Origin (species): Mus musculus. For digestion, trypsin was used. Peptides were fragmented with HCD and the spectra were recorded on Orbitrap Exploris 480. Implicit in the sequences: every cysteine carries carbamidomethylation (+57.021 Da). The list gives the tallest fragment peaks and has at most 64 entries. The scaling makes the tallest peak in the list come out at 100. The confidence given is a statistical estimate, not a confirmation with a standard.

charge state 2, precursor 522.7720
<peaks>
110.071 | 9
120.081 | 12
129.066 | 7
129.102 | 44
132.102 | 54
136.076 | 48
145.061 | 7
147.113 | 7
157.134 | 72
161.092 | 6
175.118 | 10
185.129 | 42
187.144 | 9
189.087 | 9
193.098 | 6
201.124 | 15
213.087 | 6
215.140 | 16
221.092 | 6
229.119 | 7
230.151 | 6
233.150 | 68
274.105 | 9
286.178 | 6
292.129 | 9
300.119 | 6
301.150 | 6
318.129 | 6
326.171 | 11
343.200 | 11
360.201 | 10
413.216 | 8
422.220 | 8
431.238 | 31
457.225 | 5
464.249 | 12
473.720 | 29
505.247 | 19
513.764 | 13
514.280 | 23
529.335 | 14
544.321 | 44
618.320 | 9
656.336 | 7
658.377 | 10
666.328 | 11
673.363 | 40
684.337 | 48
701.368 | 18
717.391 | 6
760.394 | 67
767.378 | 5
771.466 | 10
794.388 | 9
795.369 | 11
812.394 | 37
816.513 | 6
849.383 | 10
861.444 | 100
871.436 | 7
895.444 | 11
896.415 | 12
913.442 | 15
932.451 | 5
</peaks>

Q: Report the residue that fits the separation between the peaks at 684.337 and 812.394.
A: Here the gap is 128.057, a match for glutamine (Q) with its residue mass of 128.059.

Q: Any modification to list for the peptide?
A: Nope.

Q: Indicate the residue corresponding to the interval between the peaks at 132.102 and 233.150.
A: The interval measures 101.048 and matches threonine (T), residue mass 101.048.

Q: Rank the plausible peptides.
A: KTYAGYQTL - secure, 99%

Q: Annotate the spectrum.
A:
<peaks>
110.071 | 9 [unknown]
120.081 | 12 [unknown]
129.066 | 7 [unknown]
129.102 | 44 [unknown]
132.102 | 54 [y1]
136.076 | 48 [immonium Y]
145.061 | 7 [unknown]
147.113 | 7 [unknown]
157.134 | 72 [unknown]
161.092 | 6 [unknown]
175.118 | 10 [unknown]
185.129 | 42 [unknown]
187.144 | 9 [unknown]
189.087 | 9 [unknown]
193.098 | 6 [unknown]
201.124 | 15 [unknown]
213.087 | 6 [unknown]
215.140 | 16 [y2-H2O]
221.092 | 6 [unknown]
229.119 | 7 [unknown]
230.151 | 6 [b2]
233.150 | 68 [y2]
274.105 | 9 [unknown]
286.178 | 6 [unknown]
292.129 | 9 [YAG internal]
300.119 | 6 [unknown]
301.150 | 6 [unknown]
318.129 | 6 [unknown]
326.171 | 11 [unknown]
343.200 | 11 [y3-H2O]
360.201 | 10 [unknown]
413.216 | 8 [unknown]
422.220 | 8 [unknown]
431.238 | 31 [unknown]
457.225 | 5 [b8++]
464.249 | 12 [b4]
473.720 | 29 [unknown]
505.247 | 19 [unknown]
513.764 | 13 [precursor-H2O++]
514.280 | 23 [unknown]
529.335 | 14 [unknown]
544.321 | 44 [unknown]
618.320 | 9 [unknown]
656.336 | 7 [unknown]
658.377 | 10 [unknown]
666.328 | 11 [b6-H2O]
673.363 | 40 [unknown]
684.337 | 48 [b6]
701.368 | 18 [unknown]
717.391 | 6 [unknown]
760.394 | 67 [unknown]
767.378 | 5 [unknown]
771.466 | 10 [unknown]
794.388 | 9 [b7-H2O]
795.369 | 11 [b7-NH3]
812.394 | 37 [b7]
816.513 | 6 [unknown]
849.383 | 10 [unknown]
861.444 | 100 [unknown]
871.436 | 7 [unknown]
895.444 | 11 [unknown]
896.415 | 12 [b8-NH3]
913.442 | 15 [b8]
932.451 | 5 [unknown]
</peaks>
Likely co-fragmented peptide: ALTSELANAR (2+), giving 175.118 [y1] | 185.129 [b2] | 286.178 [b3] | 360.201 [y3] | 431.238 [y4] | 544.321 [y5] | 673.363 [y6] | 760.394 [y7] | 861.444 [y8]